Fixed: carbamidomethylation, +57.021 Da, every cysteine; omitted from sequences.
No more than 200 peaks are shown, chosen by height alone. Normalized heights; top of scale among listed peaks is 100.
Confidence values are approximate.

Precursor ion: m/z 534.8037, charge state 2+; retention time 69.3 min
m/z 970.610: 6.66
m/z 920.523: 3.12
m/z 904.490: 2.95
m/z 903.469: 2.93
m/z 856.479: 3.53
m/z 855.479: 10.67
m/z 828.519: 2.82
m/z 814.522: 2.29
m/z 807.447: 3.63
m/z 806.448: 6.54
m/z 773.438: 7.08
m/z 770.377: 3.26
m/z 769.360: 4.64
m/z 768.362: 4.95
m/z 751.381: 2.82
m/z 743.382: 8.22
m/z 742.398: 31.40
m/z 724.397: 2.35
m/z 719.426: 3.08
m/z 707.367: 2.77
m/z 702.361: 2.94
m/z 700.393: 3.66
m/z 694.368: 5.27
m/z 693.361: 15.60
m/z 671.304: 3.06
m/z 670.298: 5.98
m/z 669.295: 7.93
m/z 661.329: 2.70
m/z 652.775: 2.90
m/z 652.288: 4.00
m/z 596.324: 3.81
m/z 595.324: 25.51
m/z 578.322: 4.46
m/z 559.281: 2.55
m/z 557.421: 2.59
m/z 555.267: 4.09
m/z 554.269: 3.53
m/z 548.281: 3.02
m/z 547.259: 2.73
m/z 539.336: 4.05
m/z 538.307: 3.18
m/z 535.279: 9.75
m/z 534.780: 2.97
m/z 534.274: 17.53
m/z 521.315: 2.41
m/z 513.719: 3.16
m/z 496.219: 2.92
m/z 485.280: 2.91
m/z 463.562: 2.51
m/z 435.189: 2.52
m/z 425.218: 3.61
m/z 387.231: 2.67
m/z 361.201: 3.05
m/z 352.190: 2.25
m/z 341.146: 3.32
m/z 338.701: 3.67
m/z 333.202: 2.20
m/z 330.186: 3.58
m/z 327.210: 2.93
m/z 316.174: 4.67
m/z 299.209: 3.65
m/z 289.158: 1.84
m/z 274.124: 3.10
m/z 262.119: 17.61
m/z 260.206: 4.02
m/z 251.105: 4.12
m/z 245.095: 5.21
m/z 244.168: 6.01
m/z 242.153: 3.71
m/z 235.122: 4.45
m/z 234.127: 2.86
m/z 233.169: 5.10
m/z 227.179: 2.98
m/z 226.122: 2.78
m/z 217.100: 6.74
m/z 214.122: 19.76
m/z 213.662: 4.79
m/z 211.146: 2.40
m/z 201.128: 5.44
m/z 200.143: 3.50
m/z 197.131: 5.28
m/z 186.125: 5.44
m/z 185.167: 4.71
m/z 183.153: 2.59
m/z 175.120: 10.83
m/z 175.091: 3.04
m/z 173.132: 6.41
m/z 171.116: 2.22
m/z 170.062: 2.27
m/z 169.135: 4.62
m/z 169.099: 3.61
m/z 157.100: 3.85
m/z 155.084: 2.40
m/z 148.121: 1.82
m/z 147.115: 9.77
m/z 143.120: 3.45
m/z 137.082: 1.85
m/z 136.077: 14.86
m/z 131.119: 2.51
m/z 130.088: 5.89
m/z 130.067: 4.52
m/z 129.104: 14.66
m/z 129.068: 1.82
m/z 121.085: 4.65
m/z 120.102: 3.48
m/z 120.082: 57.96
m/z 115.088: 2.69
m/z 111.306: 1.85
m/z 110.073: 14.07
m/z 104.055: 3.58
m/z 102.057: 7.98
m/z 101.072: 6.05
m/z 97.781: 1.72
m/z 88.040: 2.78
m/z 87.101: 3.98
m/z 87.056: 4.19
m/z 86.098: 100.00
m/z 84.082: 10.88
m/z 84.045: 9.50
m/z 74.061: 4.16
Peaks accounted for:
175.120 y1
425.218 y3
538.307 y4
595.324 y5
742.398 y6
855.479 y7
214.122 b3
327.210 b4
289.158 y5-H2O^2
724.397 y6-H2O
87.056 a2
186.125 a3
299.209 a4
129.104 int(GV-CO)
143.120 int(GL-CO)
157.100 int(GV)
171.116 int(GL)
251.105 int(YS)
86.098 L/I immonium
120.082 F immonium
136.077 Y immonium
87.101 L/I immonium+i
121.085 F immonium+i
137.082 Y immonium+i
596.324 y5+i
856.479 y7+i
Plausible peptides:
#1 GGVLFGLYSR [confident]
Mods: none
Chemical formula: C50H77N13O13
Calculated mass: 1067.5764 Da
Error: +15.4 ppm
From protein: Thrombospondin-3 (THBS3, P49746)
Residues: 69-78
Taxon: Homo sapiens
Precursor neutral mass: 1067.593 Da
Peptide ends: one end was not made by the enzyme
Residues the ladder does not order: G1-V3, Y8-S9

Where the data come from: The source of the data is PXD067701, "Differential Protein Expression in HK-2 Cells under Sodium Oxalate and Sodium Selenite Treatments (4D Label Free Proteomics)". The material is from Homo sapiens. Conditions of this sample: strain: HK-2; material: cells; treatment: sodium oxalate. Protease: trypsin. Data were collected with HCD fragmentation on Q Exactive.